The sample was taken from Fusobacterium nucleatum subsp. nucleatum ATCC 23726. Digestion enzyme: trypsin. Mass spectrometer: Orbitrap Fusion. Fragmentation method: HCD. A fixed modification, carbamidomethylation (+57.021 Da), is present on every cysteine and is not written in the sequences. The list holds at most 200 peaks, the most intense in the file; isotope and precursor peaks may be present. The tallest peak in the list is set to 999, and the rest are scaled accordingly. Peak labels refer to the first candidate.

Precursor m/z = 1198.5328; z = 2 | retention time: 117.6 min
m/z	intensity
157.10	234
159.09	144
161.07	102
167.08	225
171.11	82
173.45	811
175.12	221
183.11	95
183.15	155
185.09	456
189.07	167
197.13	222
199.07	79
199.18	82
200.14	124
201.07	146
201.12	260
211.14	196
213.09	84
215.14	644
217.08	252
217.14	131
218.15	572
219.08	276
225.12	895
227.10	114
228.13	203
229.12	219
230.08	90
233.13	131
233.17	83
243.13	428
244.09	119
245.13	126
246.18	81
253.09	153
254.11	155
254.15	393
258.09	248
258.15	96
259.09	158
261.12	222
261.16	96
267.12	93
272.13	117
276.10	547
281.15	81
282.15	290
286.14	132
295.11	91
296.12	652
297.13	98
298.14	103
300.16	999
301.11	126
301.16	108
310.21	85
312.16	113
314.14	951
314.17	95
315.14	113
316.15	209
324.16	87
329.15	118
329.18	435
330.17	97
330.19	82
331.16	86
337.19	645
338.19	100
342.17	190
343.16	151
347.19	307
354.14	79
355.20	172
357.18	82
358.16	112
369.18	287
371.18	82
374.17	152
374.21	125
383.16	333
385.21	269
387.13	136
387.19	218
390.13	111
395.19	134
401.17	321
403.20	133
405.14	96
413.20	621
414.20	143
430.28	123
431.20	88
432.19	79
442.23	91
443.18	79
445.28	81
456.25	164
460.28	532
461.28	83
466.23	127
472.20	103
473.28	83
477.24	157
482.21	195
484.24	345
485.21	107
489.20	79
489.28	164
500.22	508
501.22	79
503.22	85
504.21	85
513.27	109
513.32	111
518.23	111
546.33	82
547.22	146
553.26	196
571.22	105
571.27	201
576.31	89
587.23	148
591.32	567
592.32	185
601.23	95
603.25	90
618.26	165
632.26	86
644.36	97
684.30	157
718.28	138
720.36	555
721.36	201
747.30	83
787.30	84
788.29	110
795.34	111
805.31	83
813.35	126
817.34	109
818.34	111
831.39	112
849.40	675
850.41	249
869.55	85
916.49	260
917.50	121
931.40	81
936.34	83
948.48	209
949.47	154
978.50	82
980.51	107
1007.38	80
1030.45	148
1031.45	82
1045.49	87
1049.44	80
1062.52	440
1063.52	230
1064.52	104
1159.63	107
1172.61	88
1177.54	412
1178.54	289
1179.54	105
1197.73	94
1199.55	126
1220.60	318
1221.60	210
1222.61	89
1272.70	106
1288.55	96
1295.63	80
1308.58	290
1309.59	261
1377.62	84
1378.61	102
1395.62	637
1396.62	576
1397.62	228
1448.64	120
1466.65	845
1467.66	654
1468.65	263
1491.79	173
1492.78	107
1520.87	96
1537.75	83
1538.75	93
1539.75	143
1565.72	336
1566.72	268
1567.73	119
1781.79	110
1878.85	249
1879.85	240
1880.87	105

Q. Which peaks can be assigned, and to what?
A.
internal SP-CO	157.10
internal GM-CO	161.07
internal SP-H2O	167.08
internal LG	171.11
internal SP	185.09
internal GM	189.07
internal SE-H2O	199.07
y2-H2O	200.14
internal MS-H2O	201.07
y2-NH3	201.12
a2	215.14
internal SE	217.08
internal ML-CO	217.14
y2	218.15
internal MS	219.08
b2-H2O	225.12
internal EV	229.12
internal DN	230.08
b2	243.13
internal ML	245.13
internal SPS-H2O	254.11
internal GMS-H2O	258.09
internal VAS	258.15
internal EE	259.09
internal SPS	272.13
internal GMS	276.10
b3-H2O	282.15
internal PSE-H2O	296.12
internal PSE-H2O iso1	297.13
internal SEV-H2O	298.14
b3	300.16
b3 iso1	301.16
internal PSE	314.14
internal LEA	314.17
internal PSE iso1	315.14
internal SEV	316.15
internal DNV	329.15
y3-H2O	329.18
y3-NH3	330.17
y3-H2O iso1	330.19
internal NVE	343.16
y3	347.19
internal VEE	358.16
internal EML	374.17
internal SEVA	387.19
internal EEM	390.13
internal SPSE	401.17
a4	403.20
internal ASMD	405.14
internal PSEV	413.20
b4	431.20
y4	460.28
y4 iso1	461.28
internal NVEE	472.20
internal PSEVA	484.24
internal VEEM	489.20
b5-H2O	500.22
b5-H2O iso1	501.22
internal EEML	503.22
b5	518.23
internal PSEVAS	571.27
y5	591.32
y5 iso1	592.32
b7-H2O	684.30
y6	720.36
y6 iso1	721.36
b8-H2O	813.35
y7-H2O	831.39
y7	849.40
y7 iso1	850.41
y8	948.48
y8 iso1	949.47
y9-NH3	1045.49
y9	1062.52
y9 iso1	1063.52
y9 iso2	1064.52
y10	1177.54
y10 iso1	1178.54
y10 iso2	1179.54
y11	1308.58
y11 iso1	1309.59
y12-H2O	1377.62
y12-H2O iso1	1378.61
y12	1395.62
y12 iso1	1396.62
y12 iso2	1397.62
y13-H2O	1448.64
y13	1466.65
y13 iso1	1467.66
y13 iso2	1468.65
y14	1565.72
y14 iso1	1566.72
y14 iso2	1567.73
y16	1781.79
y17	1878.85
y17 iso1	1879.85
y17 iso2	1880.87

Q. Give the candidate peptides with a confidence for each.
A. ELGMSPSEVASMDNVEEMLEAK
Reliability: 95%
Other candidates: nothing close

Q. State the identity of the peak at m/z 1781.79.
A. What appears at m/z 1781.79 is y16, namely the last 16 residues (SEVASMDNVEEMLEAK), charge 1+.